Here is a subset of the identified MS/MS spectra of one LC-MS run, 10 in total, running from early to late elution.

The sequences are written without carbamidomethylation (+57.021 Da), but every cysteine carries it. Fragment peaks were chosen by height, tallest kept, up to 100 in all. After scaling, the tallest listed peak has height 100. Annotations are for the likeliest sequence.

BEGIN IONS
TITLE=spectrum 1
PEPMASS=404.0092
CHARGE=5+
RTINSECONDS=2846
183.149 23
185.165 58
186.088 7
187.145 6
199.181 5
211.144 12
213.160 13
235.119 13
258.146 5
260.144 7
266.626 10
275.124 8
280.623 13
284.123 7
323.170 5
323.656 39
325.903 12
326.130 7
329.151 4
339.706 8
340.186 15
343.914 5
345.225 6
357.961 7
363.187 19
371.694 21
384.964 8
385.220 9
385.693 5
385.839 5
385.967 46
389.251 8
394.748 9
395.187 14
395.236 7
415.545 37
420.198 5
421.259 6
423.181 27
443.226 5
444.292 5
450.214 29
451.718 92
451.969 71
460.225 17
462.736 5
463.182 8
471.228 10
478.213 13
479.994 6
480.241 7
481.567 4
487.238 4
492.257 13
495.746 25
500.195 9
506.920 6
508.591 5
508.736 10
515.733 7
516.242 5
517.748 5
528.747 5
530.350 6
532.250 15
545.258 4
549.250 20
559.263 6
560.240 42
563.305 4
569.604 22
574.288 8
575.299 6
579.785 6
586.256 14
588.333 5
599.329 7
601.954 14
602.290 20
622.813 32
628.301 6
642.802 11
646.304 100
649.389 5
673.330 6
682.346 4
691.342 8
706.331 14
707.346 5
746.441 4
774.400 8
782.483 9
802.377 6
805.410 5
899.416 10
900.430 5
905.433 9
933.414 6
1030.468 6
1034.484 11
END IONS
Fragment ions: y3 363.187, y4 478.213, y5 549.250, y6 646.304, y6 2+ 323.656, y7 774.400, y8 905.433, y9 1034.484, y9 2+ 517.748, y10 2+ 574.288, y11 2+ 622.813, y11 3+ 415.545, y12 2+ 691.342, y13 3+ 506.920, y15 3+ 569.604, y16 3+ 601.954, b2 213.160, y2-H2O 258.146, y9-H2O 2+ 508.736, a2 185.165, int. PAD 284.123, int. GMH 326.130, int. PIQ[Deamidated] 340.186, int. PGMH 423.181, int. PIQ[Deamidated]M 471.228, int. PADSE 500.195, int. PGMHH 560.240, y16 3+ 13C 602.290
First choice: VLPGMHHPIQ[Deamidated]MKPADSEK
Posterior probability: 0.99
Alternative assignments: none in contention
Mods: deamidation on Q10; Precursor error: +6.3 ppm; Observed mass: 2015.010 Da; Stretches of unproven order: V1-L2, G4-M5, S16-K18

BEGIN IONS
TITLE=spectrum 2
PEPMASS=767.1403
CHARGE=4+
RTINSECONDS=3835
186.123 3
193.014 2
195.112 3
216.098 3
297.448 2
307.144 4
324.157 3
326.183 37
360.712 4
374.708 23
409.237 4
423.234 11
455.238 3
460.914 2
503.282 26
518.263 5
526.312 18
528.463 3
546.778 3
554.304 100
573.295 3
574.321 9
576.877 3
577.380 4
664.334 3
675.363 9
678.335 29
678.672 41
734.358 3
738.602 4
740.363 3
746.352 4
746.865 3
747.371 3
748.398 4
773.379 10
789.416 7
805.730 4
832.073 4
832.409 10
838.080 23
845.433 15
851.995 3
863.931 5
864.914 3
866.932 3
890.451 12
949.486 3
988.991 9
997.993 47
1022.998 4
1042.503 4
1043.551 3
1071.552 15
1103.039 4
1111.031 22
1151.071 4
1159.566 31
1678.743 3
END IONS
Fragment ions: y5 503.282, y6 574.321, y7 675.363, y8 789.416, y9 890.451, y21 2+ 997.993, y23 2+ 1111.031, y24 2+ 1159.566, y24 3+ 773.379, y25 3+ 805.730, y26 3+ 838.080, b4 455.238, b5 554.304, b6 2+ 326.183, b7 2+ 374.708, b8 2+ 423.234, b10 1071.552, y21-H2O 2+ 988.991, b21-H2O 2+ 1022.998, a5 526.312, int. PP 195.112, int. TN 216.098, int. PPQ[Deamidated] 324.157, int. PPPPQ[Deamidated] 518.263
First choice: NRPSVPPPPQ[Deamidated]PPGVHSAGDSSLTNTAPTASK
Posterior probability: 0.90
Alternative assignments: none in contention
Mods: deamidation on Q10; Precursor error: +3.5 ppm; Observed mass: 3064.532 Da; Stretches of unproven order: N1-S4, P9-Q10, P11-L22, P27-K31

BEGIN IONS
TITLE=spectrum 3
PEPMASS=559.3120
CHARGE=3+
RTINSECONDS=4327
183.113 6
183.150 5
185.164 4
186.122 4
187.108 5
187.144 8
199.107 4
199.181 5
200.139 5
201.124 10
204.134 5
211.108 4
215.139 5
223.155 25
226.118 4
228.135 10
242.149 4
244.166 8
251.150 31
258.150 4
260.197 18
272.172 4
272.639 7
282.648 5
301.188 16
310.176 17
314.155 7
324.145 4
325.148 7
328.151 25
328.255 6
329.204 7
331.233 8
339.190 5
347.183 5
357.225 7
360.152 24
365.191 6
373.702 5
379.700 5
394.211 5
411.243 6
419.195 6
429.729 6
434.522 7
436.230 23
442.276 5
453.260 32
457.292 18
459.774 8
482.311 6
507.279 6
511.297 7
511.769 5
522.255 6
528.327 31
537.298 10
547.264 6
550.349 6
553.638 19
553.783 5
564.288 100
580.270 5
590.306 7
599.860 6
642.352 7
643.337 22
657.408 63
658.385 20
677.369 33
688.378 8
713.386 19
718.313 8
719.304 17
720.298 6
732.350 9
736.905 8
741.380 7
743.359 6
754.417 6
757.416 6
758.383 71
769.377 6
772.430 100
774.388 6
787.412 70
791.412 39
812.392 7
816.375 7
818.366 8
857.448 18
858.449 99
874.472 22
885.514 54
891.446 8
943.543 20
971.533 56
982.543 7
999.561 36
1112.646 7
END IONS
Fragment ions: y2 204.134, y3 301.188, y4 457.292, y6 657.408, y6 2+ 329.204, y7 772.430, y8 885.514, y9 999.561, y10 1112.646, y13 2+ 713.386, b2 251.150, b3 365.191, b4 436.230, b5 564.288, b5 2+ 282.648, b6 677.369, b6 2+ 339.190, b7 791.412, b10 2+ 553.783, b12 2+ 688.378, b13 2+ 736.905, y2-H2O 186.122, y2-NH3 187.108, y7-H2O 754.417, y9-NH3 982.543, b3-H2O 347.183, b5-NH3 547.264, b7-NH3 774.388, a2 223.155, precursor-NH3 3+ 553.638, int. SL-H2O 183.113, int. IN-CO 200.139, int. SL 201.124, int. IN 228.135, int. QL 242.149, int. SLR 357.225
First choice: HINAQLNLDSLRPGK
Posterior probability: 0.99
Alternative assignments: none in contention
Mods: none; Precursor error: -1.4 ppm; Observed mass: 1674.914 Da; Stretches of unproven order: H1-I2, G14-K15

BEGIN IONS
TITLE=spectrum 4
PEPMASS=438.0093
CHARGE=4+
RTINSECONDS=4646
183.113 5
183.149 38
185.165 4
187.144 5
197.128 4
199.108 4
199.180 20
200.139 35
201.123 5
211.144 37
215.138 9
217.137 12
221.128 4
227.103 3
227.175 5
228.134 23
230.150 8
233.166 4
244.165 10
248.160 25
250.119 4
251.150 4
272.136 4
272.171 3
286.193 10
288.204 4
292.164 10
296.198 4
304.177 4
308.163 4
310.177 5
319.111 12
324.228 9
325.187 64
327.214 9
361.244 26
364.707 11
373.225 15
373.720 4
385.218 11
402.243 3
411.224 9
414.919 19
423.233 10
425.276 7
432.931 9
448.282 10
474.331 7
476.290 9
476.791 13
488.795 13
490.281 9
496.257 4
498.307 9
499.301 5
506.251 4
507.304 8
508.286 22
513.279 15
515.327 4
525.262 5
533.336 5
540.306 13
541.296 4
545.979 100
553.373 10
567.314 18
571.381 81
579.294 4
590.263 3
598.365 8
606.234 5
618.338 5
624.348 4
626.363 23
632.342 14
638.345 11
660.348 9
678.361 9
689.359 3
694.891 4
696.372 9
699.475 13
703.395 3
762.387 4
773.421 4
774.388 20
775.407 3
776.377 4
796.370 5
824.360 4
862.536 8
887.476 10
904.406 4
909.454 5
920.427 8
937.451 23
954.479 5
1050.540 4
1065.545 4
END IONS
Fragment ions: y2 248.160, y3 361.244, y4 474.331, y5 571.381, y5 2+ 286.193, y6 699.475, y7 862.536, y8 2+ 488.795, y12 3+ 508.286, y13 3+ 545.979, b2 227.175, b4 498.307, b5 626.363, b6 773.421, b7 887.476, b8 1050.540, b10 2+ 638.345, b11 2+ 694.891, y2-H2O 230.150, y5-H2O 553.373, a2 199.180, a5 598.365, int. PIL 324.228, int. LRD 385.218, int. PILT 425.276, int. LRDQ 513.279
First choice: LLRDQFNYKPILTK
Posterior probability: 0.99
Alternative assignments: none in contention
Mods: none; Precursor error: +5.5 ppm; Observed mass: 1748.008 Da; Stretches of unproven order: R3-D4, T13-K14

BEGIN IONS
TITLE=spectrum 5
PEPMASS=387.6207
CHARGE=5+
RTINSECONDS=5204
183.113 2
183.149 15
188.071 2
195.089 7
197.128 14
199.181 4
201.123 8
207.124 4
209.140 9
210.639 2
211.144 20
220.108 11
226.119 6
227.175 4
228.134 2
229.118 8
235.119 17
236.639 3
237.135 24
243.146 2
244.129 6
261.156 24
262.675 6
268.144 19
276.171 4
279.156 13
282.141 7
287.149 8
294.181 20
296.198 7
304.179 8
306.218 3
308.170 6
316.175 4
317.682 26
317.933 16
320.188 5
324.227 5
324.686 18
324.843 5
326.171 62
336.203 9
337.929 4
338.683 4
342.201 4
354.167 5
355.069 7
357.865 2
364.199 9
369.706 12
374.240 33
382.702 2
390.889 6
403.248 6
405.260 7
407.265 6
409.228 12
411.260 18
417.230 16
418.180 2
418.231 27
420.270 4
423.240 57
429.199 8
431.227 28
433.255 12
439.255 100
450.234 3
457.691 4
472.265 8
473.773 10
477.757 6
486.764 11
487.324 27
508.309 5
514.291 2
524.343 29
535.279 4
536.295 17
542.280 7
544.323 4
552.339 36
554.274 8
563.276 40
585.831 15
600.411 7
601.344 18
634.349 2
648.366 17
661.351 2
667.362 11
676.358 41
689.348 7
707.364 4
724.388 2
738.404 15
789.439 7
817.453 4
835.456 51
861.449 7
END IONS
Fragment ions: y2 294.181, y3 407.265, y4 544.323, y5 601.344, y6 738.404, y6 2+ 369.706, y7 835.456, y7 2+ 418.231, y7 3+ 279.156, y8 2+ 486.764, y8 3+ 324.843, y9 2+ 536.295, y9 3+ 357.865, y10 2+ 585.831, y10 3+ 390.889, y11 2+ 634.349, y11 3+ 423.240, b2 211.144, b3 324.227, b4 439.255, b5 552.339, b6 667.362, y2-H2O 276.171, b3-H2O 306.218, a2 183.149, a4 411.260, a5 524.343, int. PVV 296.198, int. GHI 308.170, int. PLD 326.171, int. VVH 336.203, int. LDI 342.201, int. HPHG 429.199, int. PVVH 433.255, int. PHGHI 542.280, int. PHGHIF 689.348
First choice: LPLDIN[Deamidated]PVVHPHGHIFK
Posterior probability: 0.98
Alternative assignments: none in contention
Mods: deamidation on N6; Precursor error: +5.0 ppm; Observed mass: 1933.067 Da; Stretches of unproven order: L1-P2, F16-K17

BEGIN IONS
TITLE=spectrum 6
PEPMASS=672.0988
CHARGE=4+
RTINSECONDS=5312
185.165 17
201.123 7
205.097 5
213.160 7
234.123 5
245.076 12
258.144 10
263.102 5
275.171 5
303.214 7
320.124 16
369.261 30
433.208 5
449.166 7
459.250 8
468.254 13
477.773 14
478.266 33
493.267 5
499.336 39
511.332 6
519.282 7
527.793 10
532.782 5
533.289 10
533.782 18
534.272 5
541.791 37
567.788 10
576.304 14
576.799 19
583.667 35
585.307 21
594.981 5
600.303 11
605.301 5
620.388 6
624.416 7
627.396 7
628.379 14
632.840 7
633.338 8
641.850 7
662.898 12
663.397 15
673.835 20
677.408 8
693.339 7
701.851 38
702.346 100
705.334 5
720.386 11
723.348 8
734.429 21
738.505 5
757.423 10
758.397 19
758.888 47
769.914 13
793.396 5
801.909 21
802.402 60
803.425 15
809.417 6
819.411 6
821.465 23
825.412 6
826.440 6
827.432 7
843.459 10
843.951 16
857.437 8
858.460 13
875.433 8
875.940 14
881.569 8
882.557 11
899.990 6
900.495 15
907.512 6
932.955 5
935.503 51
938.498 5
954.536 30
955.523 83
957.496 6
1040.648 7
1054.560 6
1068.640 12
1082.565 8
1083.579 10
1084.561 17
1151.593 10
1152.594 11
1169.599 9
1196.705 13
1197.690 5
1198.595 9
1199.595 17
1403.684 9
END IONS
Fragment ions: y2 303.214, y4 499.336, y5 628.379, y6 757.423, y7 858.460, y8 955.523, y8 2+ 478.266, y9 1084.561, y10 1199.595, y10 2+ 600.303, y11 2+ 673.835, y12 1403.684, y12 2+ 702.346, y13 2+ 758.888, y14 2+ 802.402, y15 2+ 875.940, y16 2+ 932.955, b2 213.160, b3 369.261, b6 620.388, b7 677.408, b8 734.429, b9 821.465, b10 935.503, b10 2+ 468.254, b11 1082.565, b11 2+ 541.791, b12 1169.599, b12 2+ 585.307, b13 2+ 641.850, y8-NH3 938.498, y9-H2O 2+ 533.782, y9-NH3 2+ 534.272, y12-H2O 2+ 693.339, y14-H2O 2+ 793.396, b10-H2O 2+ 459.250, b11-H2O 2+ 532.782, b12-H2O 1151.593, b12-NH3 1152.594, b12-H2O 2+ 576.304, b12-NH3 2+ 576.799, b13-H2O 2+ 632.840, b13-NH3 2+ 633.338, a2 185.165, a10 907.512, int. SL 201.123, int. GF 205.097, int. DE 245.076, int. SLG 258.144, int. FD 263.102, int. GFD 320.124, int. LGFD 433.208, int. GFDE 449.166
First choice: VLRPPGGGSNFSLGFDEPTEQ[Deamidated]PVRK
Posterior probability: 0.99
Alternative assignments: none in contention
Mods: deamidation on Q21; Precursor error: +3.8 ppm; Observed mass: 2684.366 Da; Stretches of unproven order: V1-L2, P4-G6, P22-V23, R24-K25

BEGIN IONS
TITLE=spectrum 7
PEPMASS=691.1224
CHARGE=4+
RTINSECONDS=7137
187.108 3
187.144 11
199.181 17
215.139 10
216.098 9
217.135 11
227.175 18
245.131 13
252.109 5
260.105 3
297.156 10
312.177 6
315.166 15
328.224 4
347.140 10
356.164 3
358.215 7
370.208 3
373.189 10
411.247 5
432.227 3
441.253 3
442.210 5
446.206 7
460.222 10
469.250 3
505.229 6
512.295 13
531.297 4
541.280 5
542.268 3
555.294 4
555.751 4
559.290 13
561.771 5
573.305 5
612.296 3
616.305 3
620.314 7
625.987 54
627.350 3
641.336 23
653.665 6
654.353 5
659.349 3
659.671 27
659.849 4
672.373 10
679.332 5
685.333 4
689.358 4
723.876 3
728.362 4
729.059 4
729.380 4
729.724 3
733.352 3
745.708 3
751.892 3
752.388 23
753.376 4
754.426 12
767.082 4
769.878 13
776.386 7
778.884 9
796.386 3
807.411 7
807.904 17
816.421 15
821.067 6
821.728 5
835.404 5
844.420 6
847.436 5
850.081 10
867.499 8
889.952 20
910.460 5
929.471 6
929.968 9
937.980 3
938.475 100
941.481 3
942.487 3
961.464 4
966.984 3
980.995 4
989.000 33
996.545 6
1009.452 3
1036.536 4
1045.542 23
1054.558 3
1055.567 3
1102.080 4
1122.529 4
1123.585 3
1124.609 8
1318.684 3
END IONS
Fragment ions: y2 312.177, y3 411.247, y4 512.295, y5 641.336, y6 754.426, y7 867.499, y8 996.545, y10 1124.609, y12 1318.684, y12 2+ 659.849, y13 2+ 723.876, y14 2+ 752.388, y15 2+ 816.421, y16 2+ 889.952, y17 2+ 938.475, y17 3+ 625.987, y18 2+ 989.000, y18 3+ 659.671, y19 2+ 1045.542, y20 2+ 1102.080, b2 187.108, b3 315.166, b4 446.206, b5 559.290, b6 672.373, y15-H2O 2+ 807.411, y15-NH3 2+ 807.904, y17-H2O 2+ 929.471, y17-NH3 2+ 929.968, y19-H2O 2+ 1036.536, b3-H2O 297.156, b5-H2O 541.280, b5-NH3 542.268, a5 531.297, int. LT-CO 187.144, int. LI-CO 199.181, int. LT 215.139, int. SQ 216.098, int. ML-CO 217.135, int. LI 227.175, int. ML 245.131, int. GHG 252.109, int. QM 260.105, int. ILT 328.224, int. SQM 347.140, int. MLI 358.215, int. QML 373.189, int. SQML 460.222
First choice: VSQMLILTPFQGQGHGAQ[Deamidated]LLETVHR
Posterior probability: 0.99
Alternative assignments: none in contention
Mods: deamidation on Q18; Precursor error: +8.1 ppm; Observed mass: 2760.460 Da; Stretches of unproven order: V1-S2, G14-H15, G16-A17, H24-R25

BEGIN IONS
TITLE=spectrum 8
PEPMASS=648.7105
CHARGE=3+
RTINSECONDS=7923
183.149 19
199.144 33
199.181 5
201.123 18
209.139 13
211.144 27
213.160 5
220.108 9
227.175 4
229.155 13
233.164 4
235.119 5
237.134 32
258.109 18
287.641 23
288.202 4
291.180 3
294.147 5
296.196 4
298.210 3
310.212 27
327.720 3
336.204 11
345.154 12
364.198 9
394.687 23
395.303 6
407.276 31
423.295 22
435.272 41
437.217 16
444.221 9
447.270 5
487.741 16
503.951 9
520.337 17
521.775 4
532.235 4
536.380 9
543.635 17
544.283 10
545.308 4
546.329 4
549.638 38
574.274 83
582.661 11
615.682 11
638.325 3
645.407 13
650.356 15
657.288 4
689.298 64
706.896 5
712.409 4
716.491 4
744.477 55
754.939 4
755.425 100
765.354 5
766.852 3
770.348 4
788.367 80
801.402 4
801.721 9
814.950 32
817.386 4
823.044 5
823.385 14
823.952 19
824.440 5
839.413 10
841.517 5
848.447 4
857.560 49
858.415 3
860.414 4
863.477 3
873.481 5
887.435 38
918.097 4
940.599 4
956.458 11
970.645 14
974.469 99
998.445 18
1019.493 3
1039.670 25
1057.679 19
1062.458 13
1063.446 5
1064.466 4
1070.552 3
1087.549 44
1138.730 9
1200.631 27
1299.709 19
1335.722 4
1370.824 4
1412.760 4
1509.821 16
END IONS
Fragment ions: y3 437.217, y4 574.274, y4 2+ 287.641, y5 689.298, y5 2+ 345.154, y6 788.367, y6 2+ 394.687, y7 887.435, y7 2+ 444.221, y8 974.469, y8 2+ 487.741, y9 1087.549, y9 2+ 544.283, y10 1200.631, y11 1299.709, y11 2+ 650.356, y12 2+ 706.896, y13 1509.821, y13 2+ 755.425, y14 2+ 823.952, y14 3+ 549.638, y15 2+ 873.481, y15 3+ 582.661, y16 3+ 615.682, b2 199.144, b3 298.210, b4 435.272, b6 645.407, b7 744.477, b8 857.560, b9 970.645, b10 1057.679, b13 1370.824, y6-H2O 770.348, y8-H2O 956.458, y14-H2O 2+ 814.950, b10-H2O 1039.670, b10-H2O 2+ 520.337, b11-H2O 1138.730, a4 407.276, int. PL-CO 183.149, int. LL-CO 199.181, int. LS 201.123, int. VH-CO 209.139, int. PL 211.144, int. LV 213.160, int. LL 227.175, int. HP 235.119, int. VH 237.134, int. PLV 310.212, int. VVH 336.204, int. PLVL 423.295, int. VHPL 447.270, int. PLVLL 536.380
First choice: VVVHPLVLLSVVDHFN[Deamidated]R
Posterior probability: 0.99
Alternative assignments: none in contention
Mods: deamidation on N16; Precursor error: +5.3 ppm; Observed mass: 1943.110 Da; Stretches of unproven order: F15-R17

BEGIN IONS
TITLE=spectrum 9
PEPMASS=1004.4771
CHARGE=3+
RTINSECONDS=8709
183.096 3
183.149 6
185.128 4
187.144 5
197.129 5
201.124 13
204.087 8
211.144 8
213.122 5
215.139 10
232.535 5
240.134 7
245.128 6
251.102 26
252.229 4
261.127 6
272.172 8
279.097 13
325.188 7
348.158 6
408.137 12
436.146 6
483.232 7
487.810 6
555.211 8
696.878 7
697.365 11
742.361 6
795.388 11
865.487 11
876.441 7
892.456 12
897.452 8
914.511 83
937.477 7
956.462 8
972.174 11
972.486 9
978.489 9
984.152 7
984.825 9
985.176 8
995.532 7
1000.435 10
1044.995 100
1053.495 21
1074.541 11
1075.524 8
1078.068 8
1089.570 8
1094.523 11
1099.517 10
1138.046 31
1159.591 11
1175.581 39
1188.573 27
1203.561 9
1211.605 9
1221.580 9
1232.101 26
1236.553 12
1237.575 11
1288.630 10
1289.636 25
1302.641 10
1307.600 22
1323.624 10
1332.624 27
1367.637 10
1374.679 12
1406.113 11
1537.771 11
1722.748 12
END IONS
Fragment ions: y8 1000.435, y10 1236.553, y11 1307.600, y17 2+ 1044.995, y18 2+ 1094.523, y19 2+ 1138.046, y20 2+ 1188.573, y21 2+ 1232.101, y23 2+ 1332.624, b2 201.124, b3 348.158, y23-H2O 2+ 1323.624, b10-CH4SO 956.462, int. M[Oxidation]SNS 436.146, int. PAWQ 483.232
First choice: TVM[Oxidation]SNSTSVPAWQWLAHVYQSQGMMR
Posterior probability: 0.90
Alternative assignments: none in contention
Mods: oxidation on M3; Precursor error: +6.9 ppm; Observed mass: 3010.409 Da; Stretches of unproven order: T1-V2, S4-N5, P10-L15, H17-V18, Y19-R26

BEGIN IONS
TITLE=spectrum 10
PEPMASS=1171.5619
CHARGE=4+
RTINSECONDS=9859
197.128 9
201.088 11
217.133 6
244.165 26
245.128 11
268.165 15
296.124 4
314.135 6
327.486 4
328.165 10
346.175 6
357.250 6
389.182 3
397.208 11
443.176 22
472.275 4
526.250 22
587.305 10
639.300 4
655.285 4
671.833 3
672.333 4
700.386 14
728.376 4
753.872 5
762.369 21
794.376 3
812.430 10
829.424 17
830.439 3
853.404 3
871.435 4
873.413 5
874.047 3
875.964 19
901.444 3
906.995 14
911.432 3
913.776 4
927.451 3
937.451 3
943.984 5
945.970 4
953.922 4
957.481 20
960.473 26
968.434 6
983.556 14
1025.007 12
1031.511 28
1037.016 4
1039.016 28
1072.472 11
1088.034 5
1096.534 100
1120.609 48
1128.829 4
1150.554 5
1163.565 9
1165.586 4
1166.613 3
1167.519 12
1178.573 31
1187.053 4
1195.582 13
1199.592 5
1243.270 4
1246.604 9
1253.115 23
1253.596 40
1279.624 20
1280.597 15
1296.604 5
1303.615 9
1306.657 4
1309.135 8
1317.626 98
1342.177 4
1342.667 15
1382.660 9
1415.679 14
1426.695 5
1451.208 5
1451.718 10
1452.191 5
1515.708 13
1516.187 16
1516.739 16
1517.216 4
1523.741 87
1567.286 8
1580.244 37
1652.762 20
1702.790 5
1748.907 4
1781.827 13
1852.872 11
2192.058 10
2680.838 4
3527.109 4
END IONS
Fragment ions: y2 244.165, y3 357.250, y4 472.275, y5 587.305, y6 700.386, y7 829.424, y8 960.473, y9 1031.511, y10 1178.573, y11 1279.624, y12 1426.695, y13 1523.741, y13 2+ 762.369, y14 1652.762, y15 1781.827, y16 1852.872, y18 2+ 1025.007, y23 2+ 1303.615, b9 983.556, b10 1120.609, b15 2+ 875.964, b16 2+ 957.481, b17 2+ 1039.016, b18 2192.058, b18 2+ 1096.534, b20 2+ 1195.582, b21 2+ 1253.115, b22 2+ 1317.626, b24 2+ 1415.679, b25 2+ 1451.208, b26 2+ 1515.708, b27 2+ 1580.244, y13-NH3 2+ 753.872, b18-NH3 2+ 1088.034, b20-NH3 2+ 1187.053, int. PV 197.128, int. EA 201.088, int. PF-CO 217.133, int. PF 245.128, int. PVA 268.165, int. DPT-H2O 296.124, int. DPT 314.135, int. PFT-H2O 328.165, int. PFT 346.175, int. EPVA 397.208, int. PTDE 443.176, int. PVAEE 526.250, int. PTDEPV 639.300, int. PYLEQY 794.376, b25 2+ 13C 1451.718
First choice: RITVEEALAHPYLEQYYDPTDEPVAEEPFTFAMELDDLPK selected as M+1
Posterior probability: 0.90
Alternative assignments: none in contention
Mods: none; Observed mass: 4682.218 Da (M+1 peak); Stretches of unproven order: R1-A9, P11-Q15, P19-T20, P23-V24, P39-K40

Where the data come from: The sample material stems from Homo sapiens. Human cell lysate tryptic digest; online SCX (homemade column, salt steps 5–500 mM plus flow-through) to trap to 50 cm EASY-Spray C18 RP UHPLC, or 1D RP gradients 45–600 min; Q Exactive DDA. Recorded for this sample: run type: fraction series; material: cell lysate tryptic digest; method: 2D SCX-RP UHPLC-MS/MS, long gradients; fraction: SCX 500 mM salt step. Protease for the digest: trypsin. Fragmentation = HCD.